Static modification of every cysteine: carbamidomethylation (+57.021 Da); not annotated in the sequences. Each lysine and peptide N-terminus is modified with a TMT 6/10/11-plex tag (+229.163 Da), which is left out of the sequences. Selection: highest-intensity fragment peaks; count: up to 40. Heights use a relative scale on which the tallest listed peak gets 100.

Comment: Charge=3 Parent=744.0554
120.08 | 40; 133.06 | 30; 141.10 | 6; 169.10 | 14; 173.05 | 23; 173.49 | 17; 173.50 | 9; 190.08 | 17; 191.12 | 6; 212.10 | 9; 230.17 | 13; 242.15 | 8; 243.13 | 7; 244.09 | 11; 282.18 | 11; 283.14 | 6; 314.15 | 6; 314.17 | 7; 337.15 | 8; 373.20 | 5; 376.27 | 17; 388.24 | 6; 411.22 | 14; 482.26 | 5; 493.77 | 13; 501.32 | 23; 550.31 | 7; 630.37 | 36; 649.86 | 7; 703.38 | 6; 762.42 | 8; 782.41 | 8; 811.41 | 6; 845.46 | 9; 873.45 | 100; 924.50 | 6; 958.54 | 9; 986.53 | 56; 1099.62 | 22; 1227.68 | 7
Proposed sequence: GTLEDQIIQANPALEAFGN (99%)
Mods: only the fixed ones
Formula: C95[13C]4H157N24[15N]O33
Monoisotopic mass: 2229.1480 Da
Intensity explained: 81%
Backbone bonds with an ion: 10 of 18
Precursor neutral mass: 2229.144 Da
Cleavage: one end was not made by the enzyme
Residues the ladder does not order: G1-T2, D5-Q6, A10-A16
Identified fragments:
- 120.08: imm F
- 133.06: y1
- 141.10: internal PA-CO
- 169.10: internal PA
- 173.05: y2-NH3
- 190.08: y2
- 212.10: internal NP
- 230.17: tag ion
- 242.15: internal QI
- 243.13: internal LE
- 244.09: internal DQ
- 282.18: internal PAL
- 283.14: internal ANP
- 314.15: internal QAN
- 314.17: internal ALE
- 337.15: y3
- 388.24: b2
- 411.22: internal PALE
- 482.26: internal PALEA
- 501.32: b3
- 630.37: b4
- 845.46: a6
- 873.45: b6
- 958.54: a7
- 986.53: b7
- 1099.62: b8
- 1227.68: b9

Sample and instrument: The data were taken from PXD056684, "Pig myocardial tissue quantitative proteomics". This sample is of Sus scrofa domesticus origin. Sample conditions: strain: Large White; material: myocardial tissue. The protease used was trypsin. The mass spectrometer used was Orbitrap Fusion, with HCD as the fragmentation method.